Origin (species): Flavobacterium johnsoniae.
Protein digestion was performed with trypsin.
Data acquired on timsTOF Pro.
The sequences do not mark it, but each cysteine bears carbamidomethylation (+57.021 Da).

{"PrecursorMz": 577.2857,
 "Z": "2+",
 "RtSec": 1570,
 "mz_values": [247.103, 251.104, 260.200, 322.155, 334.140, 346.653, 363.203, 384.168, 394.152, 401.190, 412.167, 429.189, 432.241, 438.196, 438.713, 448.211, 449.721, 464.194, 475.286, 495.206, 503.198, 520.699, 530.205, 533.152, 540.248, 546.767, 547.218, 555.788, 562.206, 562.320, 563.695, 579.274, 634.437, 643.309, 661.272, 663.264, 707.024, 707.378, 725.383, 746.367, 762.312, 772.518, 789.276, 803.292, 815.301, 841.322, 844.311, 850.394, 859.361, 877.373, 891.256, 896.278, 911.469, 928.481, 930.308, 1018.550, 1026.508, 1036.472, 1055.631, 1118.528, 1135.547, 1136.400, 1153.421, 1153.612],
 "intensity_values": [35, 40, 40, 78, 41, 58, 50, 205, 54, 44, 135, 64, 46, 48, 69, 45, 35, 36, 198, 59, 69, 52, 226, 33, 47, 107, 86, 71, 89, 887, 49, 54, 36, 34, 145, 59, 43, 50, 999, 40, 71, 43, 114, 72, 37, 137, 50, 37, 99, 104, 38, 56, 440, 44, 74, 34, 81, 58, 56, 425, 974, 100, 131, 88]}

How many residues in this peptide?
Number of residues: 9.

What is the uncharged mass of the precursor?
Result 1152.557 Da; calc: (m/z − 1.00728) × 2.

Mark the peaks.
y2 +IK = 260.20 | y4 +TN = 475.29 | y5 +S = 562.32 | y6 +Y = 725.38 | y7 +W = 911.47 | b3 +QNW = 429.19 | y6-H2O = 707.38 | b3-NH3 = 412.17 | b5-H2O = 661.27 | b6-H2O = 762.31 | a3 = 401.19 | internal NWY = 464.19

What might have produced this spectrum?
#1 QNWYSTNIK	0.99